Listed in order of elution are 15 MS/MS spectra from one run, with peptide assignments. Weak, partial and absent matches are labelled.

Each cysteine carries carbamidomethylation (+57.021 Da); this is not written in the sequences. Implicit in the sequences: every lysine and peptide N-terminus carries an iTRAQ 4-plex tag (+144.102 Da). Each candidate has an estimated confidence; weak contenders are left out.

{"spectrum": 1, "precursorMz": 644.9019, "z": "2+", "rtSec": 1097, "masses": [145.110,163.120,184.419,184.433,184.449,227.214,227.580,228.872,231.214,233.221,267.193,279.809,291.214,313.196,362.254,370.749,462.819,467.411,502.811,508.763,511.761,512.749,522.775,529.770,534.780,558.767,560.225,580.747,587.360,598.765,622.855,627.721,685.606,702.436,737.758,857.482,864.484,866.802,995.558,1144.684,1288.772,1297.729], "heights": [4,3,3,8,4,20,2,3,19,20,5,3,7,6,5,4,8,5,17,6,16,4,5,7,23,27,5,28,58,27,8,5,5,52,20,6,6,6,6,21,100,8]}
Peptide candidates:
* VAKDPQAK	45%
Peak annotations:
  291.21 y1
  362.25 y2
  587.36 y4
  702.44 b4
  145.11 tag ion

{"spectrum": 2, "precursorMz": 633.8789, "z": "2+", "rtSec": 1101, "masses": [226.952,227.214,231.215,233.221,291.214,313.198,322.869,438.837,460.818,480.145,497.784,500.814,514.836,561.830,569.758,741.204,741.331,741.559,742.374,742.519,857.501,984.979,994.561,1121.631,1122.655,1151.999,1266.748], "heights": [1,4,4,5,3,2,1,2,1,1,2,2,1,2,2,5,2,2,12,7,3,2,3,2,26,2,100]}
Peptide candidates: unassigned

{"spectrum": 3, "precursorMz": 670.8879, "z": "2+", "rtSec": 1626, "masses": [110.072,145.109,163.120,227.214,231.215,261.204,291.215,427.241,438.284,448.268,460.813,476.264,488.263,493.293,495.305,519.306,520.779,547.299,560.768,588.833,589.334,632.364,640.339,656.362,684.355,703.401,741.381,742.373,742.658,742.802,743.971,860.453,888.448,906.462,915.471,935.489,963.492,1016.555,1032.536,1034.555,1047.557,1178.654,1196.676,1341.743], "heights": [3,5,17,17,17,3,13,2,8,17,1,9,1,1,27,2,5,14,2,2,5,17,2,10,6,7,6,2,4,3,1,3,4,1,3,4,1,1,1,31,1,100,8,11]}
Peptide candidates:
* M[+15.9949]RIAAEFAK	25%
Peak annotations:
  291.22 y1
  632.36 b4
  703.40 b5
  1032.54 b8-H2O
  145.11 tag ion

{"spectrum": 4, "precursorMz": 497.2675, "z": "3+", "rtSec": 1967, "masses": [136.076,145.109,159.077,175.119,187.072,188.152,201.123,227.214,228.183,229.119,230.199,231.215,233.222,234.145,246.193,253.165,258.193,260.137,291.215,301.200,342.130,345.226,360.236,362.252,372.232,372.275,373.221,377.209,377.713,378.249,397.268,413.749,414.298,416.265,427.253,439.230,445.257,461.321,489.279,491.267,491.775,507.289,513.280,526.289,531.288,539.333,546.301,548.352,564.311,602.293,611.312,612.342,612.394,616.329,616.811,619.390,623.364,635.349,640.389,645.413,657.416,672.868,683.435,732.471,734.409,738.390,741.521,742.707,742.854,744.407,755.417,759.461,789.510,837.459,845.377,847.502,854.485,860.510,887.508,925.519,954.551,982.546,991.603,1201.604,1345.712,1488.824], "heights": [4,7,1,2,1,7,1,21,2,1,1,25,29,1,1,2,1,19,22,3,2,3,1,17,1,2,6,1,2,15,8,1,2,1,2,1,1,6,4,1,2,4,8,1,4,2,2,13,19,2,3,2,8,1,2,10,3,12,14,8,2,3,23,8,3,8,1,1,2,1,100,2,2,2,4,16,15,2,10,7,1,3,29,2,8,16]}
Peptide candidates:
* LKDNEYYTR	90%
Mods: only the fixed ones; Intensity explained: 6%
Peak annotations:
  175.12 y1
  439.23 y3
  602.29 y4
  845.38 y6
  616.81 y8^2
  258.19 b1
  645.41 b3
  759.46 b4
  526.29 b6^2
  230.20 a1
  491.27 parent-H2O^3
  136.08 immonium Y
  145.11 tag ion
Further peaks fit a co-eluting peptide: LRPEDVAGESK (3+), giving y1 291.22, y2 378.25, b2 414.30, y3 507.29, y4 564.31, y5 635.35, b4 640.39, b5 755.42, b6 854.49, b7 925.52, b8 982.55

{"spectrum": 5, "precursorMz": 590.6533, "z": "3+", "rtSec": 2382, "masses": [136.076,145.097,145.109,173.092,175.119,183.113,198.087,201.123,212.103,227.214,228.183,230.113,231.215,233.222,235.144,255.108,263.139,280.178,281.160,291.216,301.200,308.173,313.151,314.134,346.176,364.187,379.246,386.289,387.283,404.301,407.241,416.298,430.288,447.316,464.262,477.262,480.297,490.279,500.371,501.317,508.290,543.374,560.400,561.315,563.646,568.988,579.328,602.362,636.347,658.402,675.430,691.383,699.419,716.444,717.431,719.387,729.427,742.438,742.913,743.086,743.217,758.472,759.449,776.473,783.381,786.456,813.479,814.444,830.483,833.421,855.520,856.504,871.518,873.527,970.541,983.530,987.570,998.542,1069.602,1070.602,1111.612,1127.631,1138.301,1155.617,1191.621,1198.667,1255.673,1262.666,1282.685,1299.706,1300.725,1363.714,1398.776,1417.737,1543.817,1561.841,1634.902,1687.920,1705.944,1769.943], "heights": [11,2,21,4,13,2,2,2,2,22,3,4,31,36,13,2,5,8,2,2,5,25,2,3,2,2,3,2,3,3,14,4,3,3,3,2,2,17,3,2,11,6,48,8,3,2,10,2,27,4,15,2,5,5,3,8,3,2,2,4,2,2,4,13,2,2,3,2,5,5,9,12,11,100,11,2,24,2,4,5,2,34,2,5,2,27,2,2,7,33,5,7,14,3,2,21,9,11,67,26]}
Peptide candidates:
* YVTAGM[+15.9949]NPTDLKR	99%
Mods: oxidation on M6; Intensity explained: 64%
Peak annotations:
  175.12 y1
  447.32 y2
  560.40 y3
  675.43 y4
  776.47 y5
  873.53 y6
  987.57 y7
  1191.62 y9
  1262.67 y10
  1363.71 y11
  308.17 b1
  407.24 b2
  508.29 b3
  579.33 b4
  636.35 b5
  783.38 b6
  430.29 y2-NH3
  543.37 y3-NH3
  658.40 y4-NH3
  759.45 y5-NH3
  855.52 y6-H2O
  856.50 y6-NH3
  970.54 y7-NH3
  1070.60 y8-CH4SO
  1127.63 y9-CH4SO
  1198.67 y10-CH4SO
  1299.71 y11-CH4SO
  1398.78 y12-CH4SO
  490.28 b3-H2O
  561.32 b4-H2O
  719.39 b6-CH4SO
  280.18 a1
  379.25 a2
  480.30 a3
  1769.94 parent
  145.10 internal TA-CO
  173.09 internal TA
  183.11 internal VT-H2O
  201.12 internal VT
  212.10 internal NP
  230.11 internal TAG
  313.15 internal NPT
  314.13 internal PTD
  386.29 internal LK
  501.32 internal DLK
  602.36 internal TDLK
  699.42 internal PTDLK
  136.08 immonium Y
  145.11 tag ion

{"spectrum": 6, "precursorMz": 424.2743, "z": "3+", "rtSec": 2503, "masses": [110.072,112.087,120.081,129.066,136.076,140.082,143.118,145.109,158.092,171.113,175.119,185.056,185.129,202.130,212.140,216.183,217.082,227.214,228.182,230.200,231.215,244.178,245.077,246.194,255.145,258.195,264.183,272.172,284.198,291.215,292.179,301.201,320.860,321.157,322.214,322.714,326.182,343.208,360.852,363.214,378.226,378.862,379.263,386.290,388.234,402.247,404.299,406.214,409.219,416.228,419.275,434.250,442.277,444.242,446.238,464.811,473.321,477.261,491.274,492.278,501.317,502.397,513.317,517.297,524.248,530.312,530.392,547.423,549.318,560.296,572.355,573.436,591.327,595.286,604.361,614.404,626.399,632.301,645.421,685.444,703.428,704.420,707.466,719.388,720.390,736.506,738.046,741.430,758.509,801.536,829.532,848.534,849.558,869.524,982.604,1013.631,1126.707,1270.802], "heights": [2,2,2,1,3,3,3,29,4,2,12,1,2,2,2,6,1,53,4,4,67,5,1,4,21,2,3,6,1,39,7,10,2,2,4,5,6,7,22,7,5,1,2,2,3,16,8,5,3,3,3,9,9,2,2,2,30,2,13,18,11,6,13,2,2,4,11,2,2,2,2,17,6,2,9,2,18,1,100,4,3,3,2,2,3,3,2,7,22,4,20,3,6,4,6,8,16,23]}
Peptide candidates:
* LKDLAVAPR	99%
Mods: only the fixed ones; Intensity explained: 39%
Peak annotations:
  175.12 y1
  272.17 y2
  343.21 y3
  442.28 y4
  513.32 y5
  626.40 y6
  741.43 y7
  1013.63 y8
  258.20 b1
  530.39 b2
  645.42 b3
  758.51 b4
  829.53 b5
  464.81 b6^2
  158.09 y1-NH3
  255.15 y2-NH3
  326.18 y3-NH3
  982.60 b7-NH3
  230.20 a1
  502.40 a2
  284.20 internal LAV
  501.32 internal KDL
  572.36 internal KDLA
  112.09 immonium R-NH3
  145.11 tag ion

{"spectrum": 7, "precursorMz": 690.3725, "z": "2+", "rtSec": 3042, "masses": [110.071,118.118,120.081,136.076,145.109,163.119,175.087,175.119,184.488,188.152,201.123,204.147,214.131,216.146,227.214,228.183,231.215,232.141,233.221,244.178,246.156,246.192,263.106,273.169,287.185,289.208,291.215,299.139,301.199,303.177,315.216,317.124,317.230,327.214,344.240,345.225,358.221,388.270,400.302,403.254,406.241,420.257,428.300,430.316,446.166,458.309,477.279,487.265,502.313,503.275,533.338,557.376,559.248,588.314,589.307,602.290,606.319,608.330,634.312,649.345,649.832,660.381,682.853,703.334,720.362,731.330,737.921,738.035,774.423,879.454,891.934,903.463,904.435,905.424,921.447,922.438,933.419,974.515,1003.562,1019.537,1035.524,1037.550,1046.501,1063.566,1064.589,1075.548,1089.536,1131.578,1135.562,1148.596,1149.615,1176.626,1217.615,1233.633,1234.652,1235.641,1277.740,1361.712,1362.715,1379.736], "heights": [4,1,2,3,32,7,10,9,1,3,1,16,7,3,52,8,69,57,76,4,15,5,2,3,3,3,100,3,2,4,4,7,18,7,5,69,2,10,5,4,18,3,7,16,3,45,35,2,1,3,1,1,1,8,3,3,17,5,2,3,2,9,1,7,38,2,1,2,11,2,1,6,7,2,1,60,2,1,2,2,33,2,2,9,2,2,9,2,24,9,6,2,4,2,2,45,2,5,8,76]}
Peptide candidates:
* SIIPGCMWK	35%
Peak annotations:
  291.22 y1
  608.33 y3
  922.44 y6
  1035.52 y7
  232.14 b1
  345.23 b2
  458.31 b3
  1089.54 b8
  1131.58 y8-NH3
  327.21 b2-H2O
  204.15 a1
  317.23 a2
  430.32 a3
  1379.74 parent
  145.11 tag ion

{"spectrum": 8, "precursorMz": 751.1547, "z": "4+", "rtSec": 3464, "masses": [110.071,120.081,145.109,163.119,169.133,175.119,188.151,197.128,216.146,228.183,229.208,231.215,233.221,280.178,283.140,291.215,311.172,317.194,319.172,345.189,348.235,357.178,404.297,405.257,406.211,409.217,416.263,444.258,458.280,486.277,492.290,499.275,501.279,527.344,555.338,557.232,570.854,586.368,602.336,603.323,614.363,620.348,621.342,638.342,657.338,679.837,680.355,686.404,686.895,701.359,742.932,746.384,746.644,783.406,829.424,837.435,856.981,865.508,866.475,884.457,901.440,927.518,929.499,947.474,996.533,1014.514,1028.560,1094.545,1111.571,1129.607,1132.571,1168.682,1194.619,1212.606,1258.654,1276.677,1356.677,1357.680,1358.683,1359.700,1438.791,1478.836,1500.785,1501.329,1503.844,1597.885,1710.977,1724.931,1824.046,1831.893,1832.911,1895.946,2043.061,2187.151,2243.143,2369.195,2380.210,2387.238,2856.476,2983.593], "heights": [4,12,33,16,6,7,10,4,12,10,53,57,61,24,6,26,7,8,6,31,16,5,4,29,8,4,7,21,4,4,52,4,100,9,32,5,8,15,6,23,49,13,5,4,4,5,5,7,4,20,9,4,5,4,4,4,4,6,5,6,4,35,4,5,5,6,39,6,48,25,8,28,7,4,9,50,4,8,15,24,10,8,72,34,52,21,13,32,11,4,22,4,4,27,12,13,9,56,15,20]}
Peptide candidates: not identified

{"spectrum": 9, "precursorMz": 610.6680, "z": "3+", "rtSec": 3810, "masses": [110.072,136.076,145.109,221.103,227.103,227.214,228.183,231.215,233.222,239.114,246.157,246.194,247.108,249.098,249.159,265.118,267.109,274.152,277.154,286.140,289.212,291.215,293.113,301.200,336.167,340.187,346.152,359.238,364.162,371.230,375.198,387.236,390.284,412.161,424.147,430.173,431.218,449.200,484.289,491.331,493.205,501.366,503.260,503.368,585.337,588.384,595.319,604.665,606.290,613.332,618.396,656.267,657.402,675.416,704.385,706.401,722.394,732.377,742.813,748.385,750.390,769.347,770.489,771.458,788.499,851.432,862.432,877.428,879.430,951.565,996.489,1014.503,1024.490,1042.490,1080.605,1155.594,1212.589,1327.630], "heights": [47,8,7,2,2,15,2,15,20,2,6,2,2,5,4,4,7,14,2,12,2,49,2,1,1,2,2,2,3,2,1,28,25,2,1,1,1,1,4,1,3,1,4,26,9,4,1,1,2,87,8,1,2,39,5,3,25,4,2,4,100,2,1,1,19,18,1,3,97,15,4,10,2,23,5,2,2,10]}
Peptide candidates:
* ELPEHEYLGDLVK	99%
Mods: only the fixed ones; Intensity explained: 86%
Peak annotations:
  291.22 y1
  390.28 y2
  503.37 y3
  618.40 y4
  675.42 y5
  788.50 y6
  951.57 y7
  1080.61 y8
  274.15 b1
  387.24 b2
  484.29 b3
  613.33 b4
  750.39 b5
  879.43 b6
  1042.49 b7
  1327.63 b10
  657.40 y5-H2O
  770.49 y6-H2O
  595.32 b4-H2O
  732.38 b5-H2O
  431.22 b6-H2O^2
  1024.49 b7-H2O
  246.16 a1
  359.24 a2
  585.34 a4
  722.39 a5
  1014.50 a7
  604.67 parent-H2O^3
  227.10 internal PE
  239.11 internal EH-CO
  249.10 internal EH-H2O
  249.16 internal YL-CO
  265.12 internal EY-CO
  267.11 internal EH
  277.15 internal YL
  286.14 internal LGD
  293.11 internal EY
  340.19 internal LPE
  346.15 internal PEH-H2O
  364.16 internal PEH
  412.16 internal HEY-H2O
  430.17 internal HEY
  449.20 internal YLGD
  493.21 internal PEHE
  656.27 internal PEHEY
  769.35 internal PEHEYL
  110.07 immonium H
  136.08 immonium Y
  145.11 tag ion

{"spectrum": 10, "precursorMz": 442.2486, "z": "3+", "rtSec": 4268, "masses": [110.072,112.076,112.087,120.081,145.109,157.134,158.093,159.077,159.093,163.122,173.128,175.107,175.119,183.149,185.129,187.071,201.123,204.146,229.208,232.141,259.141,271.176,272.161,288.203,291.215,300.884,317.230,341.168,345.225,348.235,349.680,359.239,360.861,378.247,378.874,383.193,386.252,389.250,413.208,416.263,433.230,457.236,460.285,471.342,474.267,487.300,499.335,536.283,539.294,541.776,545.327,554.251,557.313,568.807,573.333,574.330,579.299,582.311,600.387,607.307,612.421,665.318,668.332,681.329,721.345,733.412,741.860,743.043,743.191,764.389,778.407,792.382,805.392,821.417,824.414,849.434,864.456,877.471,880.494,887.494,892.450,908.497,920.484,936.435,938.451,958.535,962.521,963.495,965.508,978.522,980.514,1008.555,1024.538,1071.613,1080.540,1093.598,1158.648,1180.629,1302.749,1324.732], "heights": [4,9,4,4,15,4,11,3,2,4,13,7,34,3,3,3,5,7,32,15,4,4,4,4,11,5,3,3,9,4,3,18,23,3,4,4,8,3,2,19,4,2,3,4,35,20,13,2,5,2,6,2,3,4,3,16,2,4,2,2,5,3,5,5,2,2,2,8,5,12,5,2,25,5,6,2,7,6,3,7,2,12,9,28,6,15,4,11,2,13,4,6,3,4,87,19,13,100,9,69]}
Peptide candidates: not identified

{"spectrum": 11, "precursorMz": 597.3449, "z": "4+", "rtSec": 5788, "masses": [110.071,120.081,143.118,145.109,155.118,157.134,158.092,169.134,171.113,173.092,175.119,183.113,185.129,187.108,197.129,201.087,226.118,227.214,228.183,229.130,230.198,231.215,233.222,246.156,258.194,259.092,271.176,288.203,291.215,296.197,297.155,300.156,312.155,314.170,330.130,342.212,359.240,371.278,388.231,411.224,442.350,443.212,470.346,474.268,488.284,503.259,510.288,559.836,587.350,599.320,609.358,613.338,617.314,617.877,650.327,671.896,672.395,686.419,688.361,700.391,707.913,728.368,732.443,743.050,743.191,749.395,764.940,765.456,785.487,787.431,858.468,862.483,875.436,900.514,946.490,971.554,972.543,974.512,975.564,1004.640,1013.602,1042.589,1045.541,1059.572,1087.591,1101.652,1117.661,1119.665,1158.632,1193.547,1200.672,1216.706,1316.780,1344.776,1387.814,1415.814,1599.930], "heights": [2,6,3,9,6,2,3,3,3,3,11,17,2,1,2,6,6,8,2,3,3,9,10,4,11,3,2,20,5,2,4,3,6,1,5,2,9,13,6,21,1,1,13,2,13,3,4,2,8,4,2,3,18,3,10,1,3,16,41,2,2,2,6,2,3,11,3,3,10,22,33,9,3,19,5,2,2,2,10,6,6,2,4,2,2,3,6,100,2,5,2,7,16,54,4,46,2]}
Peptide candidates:
* LIVFDKDPQAIAVAEELAR	99%
Mods: only the fixed ones; Intensity explained: 63%
Peak annotations:
  175.12 y1
  246.16 y2
  359.24 y3
  488.28 y4
  688.36 y6
  787.43 y7
  858.47 y8
  971.55 y9
  1042.59 y10
  258.19 b1
  371.28 b2
  470.35 b3
  732.44 b5
  1004.64 b6
  1119.67 b7
  1344.78 b9
  1415.81 b10
  1599.93 b12
  158.09 y1-NH3
  229.13 y2-NH3
  342.21 y3-NH3
  599.32 y5-H2O
  1101.65 b7-H2O
  230.20 a1
  442.35 a3
  1316.78 a9
  1387.81 a10
  143.12 internal AV-CO
  157.13 internal AI-CO
  171.11 internal AV
  173.09 internal AE-CO
  185.13 internal AI
  201.09 internal AE
  226.12 internal PQ
  259.09 internal EE
  297.16 internal PQA
  300.16 internal VAE
  314.17 internal ELA
  330.13 internal AEE
  388.23 internal DK
  443.21 internal AEEL
  503.26 internal DKD
  613.34 internal KDPQ
  650.33 internal FDKD
  120.08 immonium F
  145.11 tag ion

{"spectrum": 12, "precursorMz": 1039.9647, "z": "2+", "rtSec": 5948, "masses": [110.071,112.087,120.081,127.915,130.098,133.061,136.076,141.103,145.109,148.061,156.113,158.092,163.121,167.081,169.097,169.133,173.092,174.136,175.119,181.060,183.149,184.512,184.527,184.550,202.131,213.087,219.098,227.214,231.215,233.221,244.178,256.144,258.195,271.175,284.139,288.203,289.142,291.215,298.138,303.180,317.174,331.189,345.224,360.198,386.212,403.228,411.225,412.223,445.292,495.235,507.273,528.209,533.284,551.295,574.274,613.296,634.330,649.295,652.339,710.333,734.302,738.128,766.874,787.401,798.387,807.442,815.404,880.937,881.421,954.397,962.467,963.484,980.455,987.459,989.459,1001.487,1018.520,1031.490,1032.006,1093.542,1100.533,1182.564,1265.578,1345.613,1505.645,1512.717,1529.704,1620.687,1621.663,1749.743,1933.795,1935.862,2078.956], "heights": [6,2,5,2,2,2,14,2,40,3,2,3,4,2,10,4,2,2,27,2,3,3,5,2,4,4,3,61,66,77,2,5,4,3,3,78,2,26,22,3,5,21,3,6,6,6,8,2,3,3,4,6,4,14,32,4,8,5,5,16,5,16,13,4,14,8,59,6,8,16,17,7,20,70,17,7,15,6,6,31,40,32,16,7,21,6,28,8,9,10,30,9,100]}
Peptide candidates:
* WQDCYGYFPWEDLR	99%
Mods: only the fixed ones; Intensity explained: 31%
Peak annotations:
  175.12 y1
  288.20 y2
  403.23 y3
  815.40 y6
  962.47 y7
  1182.56 y9
  1345.61 y10
  1505.65 y11
  1620.69 y12
  331.19 b1
  574.27 b3
  734.30 b4
  954.40 b6
  158.09 y1-NH3
  271.18 y2-NH3
  798.39 y6-NH3
  528.21 internal PWED
  112.09 immonium R-NH3
  120.08 immonium F
  136.08 immonium Y
  145.11 tag ion

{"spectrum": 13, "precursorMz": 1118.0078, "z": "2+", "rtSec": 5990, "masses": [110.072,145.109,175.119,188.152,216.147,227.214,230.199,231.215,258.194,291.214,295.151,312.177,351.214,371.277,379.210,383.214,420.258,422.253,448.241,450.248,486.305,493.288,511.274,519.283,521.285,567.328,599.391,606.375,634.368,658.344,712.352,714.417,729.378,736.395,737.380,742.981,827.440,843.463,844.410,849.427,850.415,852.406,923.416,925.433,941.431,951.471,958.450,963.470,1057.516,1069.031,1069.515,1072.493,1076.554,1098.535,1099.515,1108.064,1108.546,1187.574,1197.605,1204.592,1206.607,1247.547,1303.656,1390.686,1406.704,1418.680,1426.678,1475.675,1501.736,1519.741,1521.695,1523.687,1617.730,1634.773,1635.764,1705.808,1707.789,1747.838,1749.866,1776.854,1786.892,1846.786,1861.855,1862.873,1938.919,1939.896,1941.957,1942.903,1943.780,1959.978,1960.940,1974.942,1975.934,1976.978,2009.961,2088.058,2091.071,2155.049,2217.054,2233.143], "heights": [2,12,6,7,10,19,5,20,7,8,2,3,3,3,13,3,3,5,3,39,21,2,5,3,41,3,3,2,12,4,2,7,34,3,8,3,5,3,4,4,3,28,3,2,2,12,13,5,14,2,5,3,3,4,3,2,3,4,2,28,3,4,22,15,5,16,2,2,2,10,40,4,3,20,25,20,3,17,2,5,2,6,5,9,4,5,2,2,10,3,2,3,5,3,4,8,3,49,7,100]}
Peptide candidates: unassigned

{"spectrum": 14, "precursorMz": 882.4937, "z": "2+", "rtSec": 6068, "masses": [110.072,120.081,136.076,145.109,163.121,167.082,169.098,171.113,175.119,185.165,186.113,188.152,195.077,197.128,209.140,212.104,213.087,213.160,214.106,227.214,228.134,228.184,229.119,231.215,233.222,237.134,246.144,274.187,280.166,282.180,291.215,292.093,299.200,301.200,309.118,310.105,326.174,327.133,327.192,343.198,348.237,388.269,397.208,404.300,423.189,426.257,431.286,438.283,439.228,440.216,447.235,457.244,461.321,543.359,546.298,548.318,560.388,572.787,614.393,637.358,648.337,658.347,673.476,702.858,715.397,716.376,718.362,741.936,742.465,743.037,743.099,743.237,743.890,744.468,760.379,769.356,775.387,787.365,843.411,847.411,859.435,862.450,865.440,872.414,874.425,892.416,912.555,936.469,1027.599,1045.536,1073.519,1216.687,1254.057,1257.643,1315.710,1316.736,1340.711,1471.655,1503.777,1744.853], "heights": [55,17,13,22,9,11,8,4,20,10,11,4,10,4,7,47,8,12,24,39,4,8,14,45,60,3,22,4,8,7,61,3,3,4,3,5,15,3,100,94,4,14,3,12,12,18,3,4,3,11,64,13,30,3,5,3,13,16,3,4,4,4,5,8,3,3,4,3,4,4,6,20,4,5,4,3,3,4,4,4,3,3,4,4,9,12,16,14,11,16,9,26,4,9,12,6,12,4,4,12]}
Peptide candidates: unknown

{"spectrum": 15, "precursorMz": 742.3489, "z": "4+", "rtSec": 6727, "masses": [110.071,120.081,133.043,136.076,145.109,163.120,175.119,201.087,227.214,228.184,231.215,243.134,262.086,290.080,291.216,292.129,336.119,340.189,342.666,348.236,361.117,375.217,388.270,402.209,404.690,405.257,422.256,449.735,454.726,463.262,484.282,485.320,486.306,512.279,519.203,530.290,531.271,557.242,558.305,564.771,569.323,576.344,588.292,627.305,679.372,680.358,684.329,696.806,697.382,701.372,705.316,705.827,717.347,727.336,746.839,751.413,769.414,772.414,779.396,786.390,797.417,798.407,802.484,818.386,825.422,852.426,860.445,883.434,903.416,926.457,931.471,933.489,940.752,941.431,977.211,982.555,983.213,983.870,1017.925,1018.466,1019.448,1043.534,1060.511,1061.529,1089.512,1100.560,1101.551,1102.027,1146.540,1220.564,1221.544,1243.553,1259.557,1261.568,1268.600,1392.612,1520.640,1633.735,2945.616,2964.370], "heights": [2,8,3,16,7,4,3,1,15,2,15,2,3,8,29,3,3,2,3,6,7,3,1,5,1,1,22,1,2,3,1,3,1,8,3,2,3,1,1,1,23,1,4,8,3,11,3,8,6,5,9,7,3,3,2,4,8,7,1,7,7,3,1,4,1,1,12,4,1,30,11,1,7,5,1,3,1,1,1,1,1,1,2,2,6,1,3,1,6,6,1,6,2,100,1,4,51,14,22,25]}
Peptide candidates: unidentified

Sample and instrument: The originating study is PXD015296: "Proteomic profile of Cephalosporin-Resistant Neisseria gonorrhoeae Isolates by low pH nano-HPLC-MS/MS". The sample was prepared from Neisseria gonorrhoeae. For digestion, trypsin was used. Recorded on Q Exactive.